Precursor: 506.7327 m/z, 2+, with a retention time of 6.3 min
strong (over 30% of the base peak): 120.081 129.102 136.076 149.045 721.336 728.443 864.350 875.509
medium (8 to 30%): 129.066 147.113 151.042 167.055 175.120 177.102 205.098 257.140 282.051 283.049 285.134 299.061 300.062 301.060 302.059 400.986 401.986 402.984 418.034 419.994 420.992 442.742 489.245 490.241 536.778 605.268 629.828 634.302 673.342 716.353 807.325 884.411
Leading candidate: GAYSESAAEK, 0.90
Modified residues: none; Bonds covered: 4 of 9; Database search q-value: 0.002; Observed mass: 1011.451 Da; Order taken from the database: G1-A2, E5-E9
Peak annotations: 129.07 = b2+, 129.10 = y1-H2O+, 136.08 = imm Y, 147.11 = y1+, 634.30 = y6+, 721.34 = y7+, 884.41 = y8+

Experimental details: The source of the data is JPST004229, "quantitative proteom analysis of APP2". Species sampled: Arabidopsis thaliana. Protease for the digest: trypsin. The peptide ions were fragmented by HCD; the mass spectrometer was Orbitrap Exploris 480.